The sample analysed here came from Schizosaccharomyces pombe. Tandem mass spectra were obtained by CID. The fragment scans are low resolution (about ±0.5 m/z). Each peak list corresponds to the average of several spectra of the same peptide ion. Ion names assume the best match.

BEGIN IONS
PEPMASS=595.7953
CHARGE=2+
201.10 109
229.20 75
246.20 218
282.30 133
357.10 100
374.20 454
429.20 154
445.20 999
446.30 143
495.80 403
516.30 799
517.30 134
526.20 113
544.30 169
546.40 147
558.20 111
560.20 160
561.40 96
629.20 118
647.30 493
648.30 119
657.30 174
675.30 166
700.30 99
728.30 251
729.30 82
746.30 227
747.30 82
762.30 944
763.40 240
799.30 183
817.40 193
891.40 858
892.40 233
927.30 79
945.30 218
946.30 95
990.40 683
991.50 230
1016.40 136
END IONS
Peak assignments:
246.20  y2 +AR
374.20  y3 +Q
445.20  y4 +A
516.30  y5 +A
647.30  y6 +M
762.30  y7 +D
891.40  y8 +E
990.40  y9 +V
495.80  y9^2+
546.40  y10^2+ +T
201.10  b2 +VT
429.20  b4 +VE
544.30  b5 +D
675.30  b6 +M
746.30  b7 +A
817.40  b8 +A
945.30  b9 +Q
1016.40  b10 +A
229.20  y2-NH3
357.10  y3-NH3
282.30  b3-H2O
526.20  b5-H2O
657.30  b6-H2O
728.30  b7-H2O
799.30  b8-H2O
927.30  b9-H2O
517.30  y5 M+1
648.30  y6 M+1
729.30  b7-H2O M+1
747.30  b7 M+1
763.40  y7 M+1
892.40  y8 M+1
946.30  b9 M+1
991.50  y9 M+1
Likeliest peptide: VTVEDMAAQAR
Confidence: confident
Mods: none
Chemical formula: C48H83N15O18S
Calculated monoisotopic mass: 1189.5761 Da
Matched intensity: 93%
Residues whose order the peaks leave open: none